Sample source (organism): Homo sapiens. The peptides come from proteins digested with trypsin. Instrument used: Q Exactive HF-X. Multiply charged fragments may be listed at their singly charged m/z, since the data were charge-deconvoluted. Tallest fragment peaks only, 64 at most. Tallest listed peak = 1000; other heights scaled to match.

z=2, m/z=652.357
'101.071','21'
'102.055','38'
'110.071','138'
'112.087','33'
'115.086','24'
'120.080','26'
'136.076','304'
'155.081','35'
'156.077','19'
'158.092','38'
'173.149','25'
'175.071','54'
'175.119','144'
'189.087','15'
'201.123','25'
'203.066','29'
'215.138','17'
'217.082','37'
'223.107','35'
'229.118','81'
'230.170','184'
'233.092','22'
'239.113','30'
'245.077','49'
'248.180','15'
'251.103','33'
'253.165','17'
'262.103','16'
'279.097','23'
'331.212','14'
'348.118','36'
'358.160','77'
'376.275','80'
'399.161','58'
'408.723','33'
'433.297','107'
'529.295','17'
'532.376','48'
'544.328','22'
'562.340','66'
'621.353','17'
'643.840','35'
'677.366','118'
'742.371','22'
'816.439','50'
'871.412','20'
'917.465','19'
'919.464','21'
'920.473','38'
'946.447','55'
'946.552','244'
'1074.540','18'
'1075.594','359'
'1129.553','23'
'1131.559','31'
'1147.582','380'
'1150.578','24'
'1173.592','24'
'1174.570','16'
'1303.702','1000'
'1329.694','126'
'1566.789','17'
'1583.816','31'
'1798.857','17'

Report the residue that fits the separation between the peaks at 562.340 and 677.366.
The match is aspartate (D): gap 115.026, residue mass 115.027.

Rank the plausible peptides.
LDELRDEGK[TMT6plex] (prob. 0.99)

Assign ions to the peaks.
{"102.055": "imm(E)", "112.087": "imm(R-NH3)", "201.123": "a2", "229.118": "b2", "230.170": "tag ion", "358.160": "b3", "376.275": "y1", "408.723": "y5-NH3^2", "433.297": "y2", "529.295": "y7-H2O^2", "544.328": "y3-H2O", "562.340": "y3", "643.840": "precursor-NH3^2", "677.366": "y4", "742.371": "b6", "816.439": "y5-NH3", "871.412": "b7", "946.552": "y6", "1075.594": "y7", "1173.592": "y8-NH3", "1303.702": "precursor"}